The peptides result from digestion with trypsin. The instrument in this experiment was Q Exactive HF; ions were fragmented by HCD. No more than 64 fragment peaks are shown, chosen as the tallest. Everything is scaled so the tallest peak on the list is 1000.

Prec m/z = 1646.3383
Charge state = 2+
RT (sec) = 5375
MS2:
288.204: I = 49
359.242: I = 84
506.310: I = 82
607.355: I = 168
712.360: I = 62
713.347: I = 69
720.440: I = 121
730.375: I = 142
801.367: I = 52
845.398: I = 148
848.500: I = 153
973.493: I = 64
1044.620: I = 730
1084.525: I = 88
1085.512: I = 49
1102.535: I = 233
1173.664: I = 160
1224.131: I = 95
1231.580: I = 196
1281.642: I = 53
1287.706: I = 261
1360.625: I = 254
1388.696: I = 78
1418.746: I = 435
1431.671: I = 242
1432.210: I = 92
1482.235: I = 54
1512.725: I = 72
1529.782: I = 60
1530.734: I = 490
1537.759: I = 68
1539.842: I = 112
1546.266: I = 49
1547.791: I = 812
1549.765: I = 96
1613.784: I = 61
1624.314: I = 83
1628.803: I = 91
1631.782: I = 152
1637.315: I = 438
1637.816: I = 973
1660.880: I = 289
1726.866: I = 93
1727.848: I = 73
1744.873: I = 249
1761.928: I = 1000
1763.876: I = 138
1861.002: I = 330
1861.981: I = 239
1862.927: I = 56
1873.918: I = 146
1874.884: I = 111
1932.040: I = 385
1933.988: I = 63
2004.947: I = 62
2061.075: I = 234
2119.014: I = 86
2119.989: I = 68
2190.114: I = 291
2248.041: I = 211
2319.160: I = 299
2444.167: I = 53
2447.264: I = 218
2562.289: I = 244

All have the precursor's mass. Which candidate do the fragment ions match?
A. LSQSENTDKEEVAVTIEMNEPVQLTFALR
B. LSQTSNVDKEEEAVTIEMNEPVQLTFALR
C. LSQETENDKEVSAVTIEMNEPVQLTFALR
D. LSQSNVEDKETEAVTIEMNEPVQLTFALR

Answer: B, LSQTSNVDKEEEAVTIEMNEPVQLTFALR. Matches among the b and y ions: 27 for A, 39 for B, 27 for C and 29 for D.

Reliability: 99%
Identified fragments: y2 288.20, y3 359.24, y4 506.31, y5 607.36, b7-H2O 712.36, b7-NH3 713.35, y6 720.44, b7 730.38, b8 845.40, y7 848.50, b9 973.49, y9 1044.62, b10-H2O 1084.53, b10-NH3 1085.51, b10 1102.54, y10 1173.66, y21 2+ 1224.13, b11 1231.58, y22 2+ 1281.64, y11 1287.71, b12 1360.63, y12 1418.75, b13 1431.67, y26 2+ 1482.24, b14-H2O 1512.73, y13-H2O 1529.78, b14 1530.73, y27-NH3 2+ 1537.76, y27 2+ 1546.27, y13 1547.79, b15-H2O 1613.78, b15 1631.78, precursor-H2O 2+ 1637.32, precursor-NH3 2+ 1637.82, y14 1660.88, b16-H2O 1726.87, b16-NH3 1727.85, b16 1744.87, y15 1761.93, y16 1861.00, b17 1873.92, y17 1932.04, b18 2004.95, y18 2061.08, b19 2119.01, y19 2190.11, b20 2248.04, y20 2319.16, b22 2444.17, y21 2447.26, y22 2562.29